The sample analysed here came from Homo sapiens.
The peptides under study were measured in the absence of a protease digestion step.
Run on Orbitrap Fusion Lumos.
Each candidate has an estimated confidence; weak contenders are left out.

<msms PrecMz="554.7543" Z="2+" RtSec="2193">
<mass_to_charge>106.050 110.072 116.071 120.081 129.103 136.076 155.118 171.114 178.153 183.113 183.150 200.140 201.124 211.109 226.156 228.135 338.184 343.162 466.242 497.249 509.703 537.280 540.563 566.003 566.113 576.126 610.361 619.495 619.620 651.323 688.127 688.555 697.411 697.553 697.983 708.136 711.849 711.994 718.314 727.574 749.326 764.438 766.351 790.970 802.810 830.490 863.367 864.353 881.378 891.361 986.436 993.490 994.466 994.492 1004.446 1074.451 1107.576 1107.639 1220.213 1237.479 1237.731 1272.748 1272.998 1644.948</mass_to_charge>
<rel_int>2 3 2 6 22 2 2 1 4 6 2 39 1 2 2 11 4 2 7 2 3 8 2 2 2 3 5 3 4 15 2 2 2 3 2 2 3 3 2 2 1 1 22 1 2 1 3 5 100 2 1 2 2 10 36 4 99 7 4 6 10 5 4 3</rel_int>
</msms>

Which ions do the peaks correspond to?
338.184	y2 +RY
466.242	y3 +Q
537.280	y4 +A
651.323	y5 +N
766.351	y6 +D
881.378	y7 +D
994.466	y8 +L
228.135	b2 +NL
343.162	b3 +D
749.326	y6-NH3
863.367	y7-H2O
864.353	y7-NH3
211.109	b2-NH3
200.140	a2
136.076	imm Y

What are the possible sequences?
1. NLDDNAQRY: 99%

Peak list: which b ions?
b2 and b3.

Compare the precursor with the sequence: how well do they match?
Computed m/z 554.7545, giving -0.4 ppm error.

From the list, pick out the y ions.
y2, y3, y4, y5, y6, y7 and y8.